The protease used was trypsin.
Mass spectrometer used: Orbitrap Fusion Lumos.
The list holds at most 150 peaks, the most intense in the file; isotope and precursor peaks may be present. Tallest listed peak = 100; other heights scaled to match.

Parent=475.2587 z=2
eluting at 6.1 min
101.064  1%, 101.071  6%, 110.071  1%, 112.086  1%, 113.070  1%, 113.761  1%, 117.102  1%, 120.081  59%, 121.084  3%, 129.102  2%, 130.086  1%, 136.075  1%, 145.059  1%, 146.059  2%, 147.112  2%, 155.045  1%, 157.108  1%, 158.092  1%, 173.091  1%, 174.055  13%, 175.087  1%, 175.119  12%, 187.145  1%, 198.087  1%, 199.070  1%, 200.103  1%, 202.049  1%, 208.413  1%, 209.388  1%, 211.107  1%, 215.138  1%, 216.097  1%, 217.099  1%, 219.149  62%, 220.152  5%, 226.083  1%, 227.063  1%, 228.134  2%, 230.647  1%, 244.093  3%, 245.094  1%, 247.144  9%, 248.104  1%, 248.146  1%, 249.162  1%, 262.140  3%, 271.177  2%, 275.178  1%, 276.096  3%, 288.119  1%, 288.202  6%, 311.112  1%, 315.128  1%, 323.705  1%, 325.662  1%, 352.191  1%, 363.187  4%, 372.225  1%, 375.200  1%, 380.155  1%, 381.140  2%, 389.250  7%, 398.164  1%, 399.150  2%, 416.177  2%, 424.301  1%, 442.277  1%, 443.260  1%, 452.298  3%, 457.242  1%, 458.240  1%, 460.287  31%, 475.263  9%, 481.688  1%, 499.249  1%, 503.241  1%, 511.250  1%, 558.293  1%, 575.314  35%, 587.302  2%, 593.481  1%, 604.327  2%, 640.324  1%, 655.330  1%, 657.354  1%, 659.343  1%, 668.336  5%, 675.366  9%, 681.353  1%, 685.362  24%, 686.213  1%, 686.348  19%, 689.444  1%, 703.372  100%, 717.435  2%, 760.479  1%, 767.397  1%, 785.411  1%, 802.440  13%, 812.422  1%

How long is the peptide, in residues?
8 amino acid residues.

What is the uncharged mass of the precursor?
In daltons, 948.503, from (m/z − 1.00728) × 2.

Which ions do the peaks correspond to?
m/z 175.119: y1 +R
m/z 288.202: y2 +I
m/z 389.250: y3 +T
m/z 460.287: y4 +A
m/z 230.647: y4^2+
m/z 575.314: y5 +D
m/z 703.372: y6 +Q
m/z 352.191: y6^2+
m/z 802.440: y7 +V
m/z 247.144: b2 +FV
m/z 375.200: b3 +Q
m/z 157.108: y1-18
m/z 158.092: y1-17
m/z 271.177: y2-17
m/z 372.225: y3-17
m/z 442.277: y4-18
m/z 443.260: y4-17
m/z 685.362: y6-18
m/z 686.348: y6-17
m/z 785.411: y7-17
m/z 219.149: a2
m/z 173.091: int(AT)
m/z 187.145: int(TI-28)
m/z 215.138: int(TI)
m/z 216.097: int(QD-28)
m/z 228.134: int(VQ)
m/z 244.093: int(QD)
m/z 288.119: int(DAT)
m/z 315.128: int(QDA)
m/z 416.177: int(QDAT)
m/z 101.071: imm Q
m/z 112.086: imm R-17
m/z 120.081: imm F
m/z 121.084: imm F iso1
m/z 220.152: a2 iso1
m/z 245.094: int(QD) iso1
m/z 248.146: b2 iso1

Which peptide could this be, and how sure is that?
1. FVQDATIR: very high, 99%

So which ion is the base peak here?
Identity of m/z 703.372: y6 - the last 6 residues (QDATIR), charge 1+.

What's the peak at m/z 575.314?
What appears at m/z 575.314 is y5, namely the last 5 residues (DATIR), charge 1+.

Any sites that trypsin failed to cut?
Zero missed sites.